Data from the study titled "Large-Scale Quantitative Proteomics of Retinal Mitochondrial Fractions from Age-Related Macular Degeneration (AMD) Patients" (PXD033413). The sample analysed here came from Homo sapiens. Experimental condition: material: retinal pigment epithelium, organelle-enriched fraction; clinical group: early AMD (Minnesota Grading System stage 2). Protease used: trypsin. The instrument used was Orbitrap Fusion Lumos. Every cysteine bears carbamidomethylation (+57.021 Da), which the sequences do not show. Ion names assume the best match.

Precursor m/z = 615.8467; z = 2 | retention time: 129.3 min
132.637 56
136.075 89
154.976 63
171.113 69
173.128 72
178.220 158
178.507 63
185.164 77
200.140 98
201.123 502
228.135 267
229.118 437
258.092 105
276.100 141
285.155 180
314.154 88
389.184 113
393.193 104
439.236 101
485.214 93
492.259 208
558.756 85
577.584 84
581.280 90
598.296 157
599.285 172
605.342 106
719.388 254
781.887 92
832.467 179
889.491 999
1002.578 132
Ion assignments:
y3: 393.193
y4: 492.259
y5: 605.342
y6: 719.388
y7: 832.467
y8: 889.491
y9: 1002.578
b2: 229.118
a2: 201.123
internal IG: 171.113
internal LN-CO: 200.140
internal LN: 228.135
internal GLN: 285.155
Interpretation: DLIGLNLVMSR
Confidence in the match: secure
Mods: none
Precursor mass error: -1.1 ppm
Intensity explained: 65%
Bond coverage: 7 of 10
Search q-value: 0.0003
Organism: Homo sapiens
Precursor neutral mass: 1229.679 Da
Stretches of unproven order: D1-L2, M9-R11